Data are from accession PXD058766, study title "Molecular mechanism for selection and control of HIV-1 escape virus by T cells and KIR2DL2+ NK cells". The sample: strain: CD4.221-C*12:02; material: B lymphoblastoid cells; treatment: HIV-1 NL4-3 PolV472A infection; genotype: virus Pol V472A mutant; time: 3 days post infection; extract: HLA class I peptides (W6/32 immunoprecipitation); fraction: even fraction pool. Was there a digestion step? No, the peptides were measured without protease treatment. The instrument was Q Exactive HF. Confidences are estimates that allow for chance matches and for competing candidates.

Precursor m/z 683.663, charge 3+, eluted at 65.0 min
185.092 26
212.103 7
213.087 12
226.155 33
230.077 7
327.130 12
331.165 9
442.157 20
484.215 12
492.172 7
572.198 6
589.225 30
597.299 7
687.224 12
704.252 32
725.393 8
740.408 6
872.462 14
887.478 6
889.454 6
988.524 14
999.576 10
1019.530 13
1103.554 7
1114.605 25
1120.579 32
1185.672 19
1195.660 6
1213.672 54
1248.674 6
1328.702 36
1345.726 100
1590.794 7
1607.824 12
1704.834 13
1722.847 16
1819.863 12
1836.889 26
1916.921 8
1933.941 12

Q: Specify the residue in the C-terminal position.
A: The residue is asparagine (N).

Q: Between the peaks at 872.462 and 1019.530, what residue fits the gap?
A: Between the peaks lies a gap of 147.068, matching phenylalanine (F), for which the residue mass is 147.068.

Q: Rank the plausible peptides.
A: DPNDFDPKTFFKLHDVN
How sure: confident

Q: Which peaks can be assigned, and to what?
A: 185.092 (a2) | 212.103 (int PN) | 213.087 (b2) | 226.155 (int PK) | 230.077 (int ND) | 327.130 (b3) | 442.157 (b4) | 484.215 (y4) | 492.172 (int NDFD) | 572.198 (b5-17) | 589.225 (b5) | 597.299 (y5) | 687.224 (b6-17) | 704.252 (b6) | 725.393 (y6) | 872.462 (y7) | 1019.530 (y8) | 1103.554 (y9-17) | 1120.579 (y9) | 1248.674 (y10) | 1328.702 (y11-17) | 1345.726 (y11) | 1590.794 (y13-17) | 1607.824 (y13) | 1704.834 (y14-18) | 1722.847 (y14) | 1819.863 (y15-17) | 1836.889 (y15) | 1916.921 (b16) | 1933.941 (y16)